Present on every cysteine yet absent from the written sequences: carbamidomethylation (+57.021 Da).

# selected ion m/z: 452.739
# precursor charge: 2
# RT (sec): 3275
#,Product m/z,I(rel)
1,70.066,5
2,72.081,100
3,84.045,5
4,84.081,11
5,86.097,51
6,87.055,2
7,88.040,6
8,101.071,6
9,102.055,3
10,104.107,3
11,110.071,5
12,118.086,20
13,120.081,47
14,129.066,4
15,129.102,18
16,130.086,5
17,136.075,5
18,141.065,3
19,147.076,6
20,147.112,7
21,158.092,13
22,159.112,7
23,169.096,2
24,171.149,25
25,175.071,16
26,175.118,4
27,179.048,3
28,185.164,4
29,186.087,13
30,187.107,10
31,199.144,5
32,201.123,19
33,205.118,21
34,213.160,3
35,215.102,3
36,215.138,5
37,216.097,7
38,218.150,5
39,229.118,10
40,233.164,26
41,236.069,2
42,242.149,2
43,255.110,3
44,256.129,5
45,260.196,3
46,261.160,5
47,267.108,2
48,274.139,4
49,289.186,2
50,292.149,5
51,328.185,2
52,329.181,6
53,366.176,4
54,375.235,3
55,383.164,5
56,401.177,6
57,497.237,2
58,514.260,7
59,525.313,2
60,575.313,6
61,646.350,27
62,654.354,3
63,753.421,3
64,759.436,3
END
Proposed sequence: NASQIVSSV
ID confidence: high, 99%
Alternatives: none in contention
Modifications: none | Theoretical neutral mass: 903.4662 Da | Share of listed intensity explained: 51% | Bonds covered: 6 of 8 | Species: Saccharomyces cerevisiae | Measured neutral mass: 903.463 Da | Order not fixed by the main ion series: N1-A2, S3-Q4
Labelled peaks:
118.09 y1
205.12 y2
292.15 y3
186.09 b2
401.18 b4
514.26 b5
187.11 y2-H2O
274.14 y3-H2O
255.11 b3-H2O
383.16 b4-H2O
497.24 b5-NH3
87.06 a1
158.09 a2
147.08 int. SS-CO
175.07 int. SS
185.16 int. IV-CO
213.16 int. IV
216.10 int. SQ
242.15 int. QI
329.18 int. SQI
72.08 imm(V)
84.05 imm(Q-NH3)
86.10 imm(L/I)
101.07 imm(Q)

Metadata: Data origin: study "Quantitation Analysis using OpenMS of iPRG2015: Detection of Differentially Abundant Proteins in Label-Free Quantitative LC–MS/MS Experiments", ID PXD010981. Taxonomy: Saccharomyces cerevisiae. Benchmark study testing how statistical analysis affects the detection of differentially abundant proteins in label-free LC-MS/MS. Four samples with a constant yeast tryptic digest background were spiked with six proteins at different known amounts, and each sample was analysed in three acquisitions. This project holds the OpenMS analysis exported to mzTab. Experimental condition: strain: S288c (ATCC 204508); material: tryptic digest of whole cells with spiked-in protein digests; spike-in mixture: sample 1. The proteins were cleaved with trypsin. Measured on Q Exactive (HCD).